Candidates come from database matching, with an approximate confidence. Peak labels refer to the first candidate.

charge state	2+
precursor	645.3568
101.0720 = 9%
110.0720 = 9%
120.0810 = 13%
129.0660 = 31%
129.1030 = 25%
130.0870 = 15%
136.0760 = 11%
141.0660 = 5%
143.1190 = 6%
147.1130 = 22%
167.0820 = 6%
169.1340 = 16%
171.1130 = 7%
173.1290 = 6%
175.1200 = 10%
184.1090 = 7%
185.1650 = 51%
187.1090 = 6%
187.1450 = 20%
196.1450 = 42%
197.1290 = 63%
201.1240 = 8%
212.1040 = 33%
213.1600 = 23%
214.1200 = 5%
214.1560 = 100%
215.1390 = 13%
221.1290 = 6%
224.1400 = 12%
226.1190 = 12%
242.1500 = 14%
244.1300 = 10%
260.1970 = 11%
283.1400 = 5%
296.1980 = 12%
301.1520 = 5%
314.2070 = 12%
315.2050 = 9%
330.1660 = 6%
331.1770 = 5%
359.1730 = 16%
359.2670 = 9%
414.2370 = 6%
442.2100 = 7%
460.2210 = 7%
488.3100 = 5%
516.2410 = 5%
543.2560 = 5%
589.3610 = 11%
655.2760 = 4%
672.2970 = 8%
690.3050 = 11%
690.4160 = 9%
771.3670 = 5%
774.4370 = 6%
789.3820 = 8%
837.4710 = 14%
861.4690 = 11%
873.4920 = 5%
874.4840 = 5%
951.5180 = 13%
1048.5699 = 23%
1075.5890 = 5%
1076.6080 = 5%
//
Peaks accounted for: y1 = 147.1130, y2 = 260.1970, y3 = 359.2670, y4 = 488.3100, y5 = 589.3610, y7 = 837.4710, y8 = 951.5180, y9 = 1048.5699, b2 = 242.1500, y1-H2O = 129.1030, y1-NH3 = 130.0870, b2-H2O = 224.1400, a1 = 101.0720, a2 = 214.1560, internal TEV = 330.1660, internal PNF = 359.1730, internal PNFT = 460.2210, imm. F = 120.0810
Best hit: QIPNFTTEVIK
ID confidence: very strong
Lower-ranked matches: none close
Chemical formula: C59H96N14O18
Explained intensity: 37%
Bond coverage: 8 of 10
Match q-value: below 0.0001
Protein: RNA helicase (NCU02685, Q7SH44)
Organism: Neurospora crassa
Precursor neutral mass: 1288.699 Da

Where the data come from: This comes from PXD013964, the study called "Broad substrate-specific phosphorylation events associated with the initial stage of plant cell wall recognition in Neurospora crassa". Taxon: Neurospora crassa. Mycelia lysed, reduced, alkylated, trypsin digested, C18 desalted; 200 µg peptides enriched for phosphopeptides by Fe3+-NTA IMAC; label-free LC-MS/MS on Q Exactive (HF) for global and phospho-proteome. Conditions of this sample: strain: FGSC 2489; genotype: wild type; medium: Vogel's salts, pre-grown on 2% sucrose; treatment: D-xylose; dose: 2 mM; time: 2 minute. The peptides come from proteins digested with trypsin.